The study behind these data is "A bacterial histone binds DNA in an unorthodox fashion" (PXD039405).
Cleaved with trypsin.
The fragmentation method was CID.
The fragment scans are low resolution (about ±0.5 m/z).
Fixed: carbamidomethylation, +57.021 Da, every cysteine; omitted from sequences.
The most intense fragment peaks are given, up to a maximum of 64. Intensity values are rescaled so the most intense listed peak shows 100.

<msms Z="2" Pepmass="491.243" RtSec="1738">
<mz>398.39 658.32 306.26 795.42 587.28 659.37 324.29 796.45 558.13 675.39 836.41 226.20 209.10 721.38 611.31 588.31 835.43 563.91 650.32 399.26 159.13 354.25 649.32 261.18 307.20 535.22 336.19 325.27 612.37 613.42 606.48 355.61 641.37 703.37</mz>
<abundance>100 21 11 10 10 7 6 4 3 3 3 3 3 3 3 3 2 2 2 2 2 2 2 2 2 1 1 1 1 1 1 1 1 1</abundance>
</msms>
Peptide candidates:
1. SVHAYYNK	99%
Theoretical neutral mass: 980.4716 Da | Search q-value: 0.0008 | Protein: Nitroreductase family protein (B9G79_08380, A0A1Z3N820) | Position in protein: 128-135 | Organism: Bdellovibrio bacteriovorus
Marked peaks: 261.18 y2 | 306.26 b3-H2O | 324.29 b3 | 398.39 y6++ | 587.28 y4 | 588.31 y4 M+1 | 658.32 y5 | 659.37 y5 M+1 | 703.37 b6-H2O | 721.38 b6 | 795.42 y6 | 796.45 y6 M+1 | 835.43 b7